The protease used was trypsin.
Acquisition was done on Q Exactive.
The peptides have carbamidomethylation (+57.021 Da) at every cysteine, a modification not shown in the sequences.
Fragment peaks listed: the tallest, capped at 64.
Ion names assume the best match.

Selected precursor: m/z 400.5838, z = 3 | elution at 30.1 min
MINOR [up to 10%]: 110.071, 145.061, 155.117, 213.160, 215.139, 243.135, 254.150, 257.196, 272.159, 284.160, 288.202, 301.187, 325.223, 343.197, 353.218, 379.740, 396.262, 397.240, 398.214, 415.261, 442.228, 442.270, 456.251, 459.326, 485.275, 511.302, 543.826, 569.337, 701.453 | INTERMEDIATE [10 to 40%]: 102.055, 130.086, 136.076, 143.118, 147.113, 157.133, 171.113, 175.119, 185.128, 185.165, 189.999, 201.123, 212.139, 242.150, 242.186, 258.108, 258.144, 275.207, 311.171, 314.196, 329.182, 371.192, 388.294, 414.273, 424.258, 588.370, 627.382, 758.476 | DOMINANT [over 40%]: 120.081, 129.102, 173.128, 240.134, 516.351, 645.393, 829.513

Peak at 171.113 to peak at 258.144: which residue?
The spacing comes out at 87.031. That corresponds to serine (S), residue mass 87.032.

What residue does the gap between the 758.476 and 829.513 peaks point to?
A residue mass of 71.037, that of alanine (A), matches the observed gap of 71.037.

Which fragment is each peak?
y1 (147.113), y2 (275.207), y3 (388.294), y4 (459.326), y5 (516.351), y6 (645.393), y7 (758.476), y7++ (379.740), y8 (829.513), y8++ (415.261), y11++ (543.826), b2 (171.113), b3 (258.144), b5 (442.270), y1-H2O (129.102), y1-NH3 (130.086), y2-H2O (257.196), y6-H2O (627.382), y6-H2O++ (314.196), b3-H2O (240.134), b4-H2O (353.218), b5-H2O (424.258), a2 (143.118), a5 (414.273), int(GS) (145.061), int(IA-CO) (157.133), int(SI-CO) (173.128), int(IA) (185.128), int(SI) (201.123), int(IE-CO) (215.139), int(GAL) (242.150), int(LK) (242.186), int(IE) (243.135), int(SIA-H2O) (254.150), int(EGA) (258.108), int(SIA) (272.159), int(GSIA) (329.182), int(AIEG) (371.192), immonium E (102.055)

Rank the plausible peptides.
LGSIAIEGALKK (99%)